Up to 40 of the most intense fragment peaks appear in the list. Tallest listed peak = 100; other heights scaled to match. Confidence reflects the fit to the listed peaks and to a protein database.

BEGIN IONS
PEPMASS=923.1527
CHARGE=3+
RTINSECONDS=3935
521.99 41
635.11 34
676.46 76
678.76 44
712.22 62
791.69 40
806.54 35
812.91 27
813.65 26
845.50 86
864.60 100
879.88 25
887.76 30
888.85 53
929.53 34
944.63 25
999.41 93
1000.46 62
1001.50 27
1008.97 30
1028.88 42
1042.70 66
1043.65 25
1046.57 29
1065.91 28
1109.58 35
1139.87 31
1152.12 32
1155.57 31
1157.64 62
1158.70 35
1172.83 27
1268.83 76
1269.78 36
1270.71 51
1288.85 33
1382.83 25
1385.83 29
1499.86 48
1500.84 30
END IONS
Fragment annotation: y5 at 676.46 | y6 at 791.69 | y8 at 1042.70 | y8²⁺ at 521.99 | y10 at 1268.83 | y10²⁺ at 635.11 | y11 at 1382.83 | y19²⁺ at 1139.87 | b8 at 929.53 | b10 at 1157.64 | b12 at 1385.83 | b13 at 1499.86 | b18²⁺ at 1046.57 | b7-NH3 at 813.65 | y8+i at 1043.65 | b10+i at 1158.70 | y10+i at 1269.78 | b13+i at 1500.84
Ranking:
1. GRLYPWGVVEVENPEHNDFLKLR (0.90)
Elemental formula: C127H191N35O35
Share of listed intensity explained: 43%
Backbone bonds with an ion: 8 of 22
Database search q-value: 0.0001
Taxon: Homo sapiens
Observed mass: 2766.436 Da
Residues the ladder does not order: G1-Y4, P5-V8, V9-E10, V11-E12, P14-E15, H16-N17, F19-R23

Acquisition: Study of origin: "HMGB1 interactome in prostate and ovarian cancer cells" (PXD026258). Species sampled: Homo sapiens. The sample: material: cancer cells. Protease for the digest: trypsin. Fragmentation by CID; spectra measured on LTQ Orbitrap Velos. Low-resolution MS/MS; allow 0.5 m/z on fragment masses.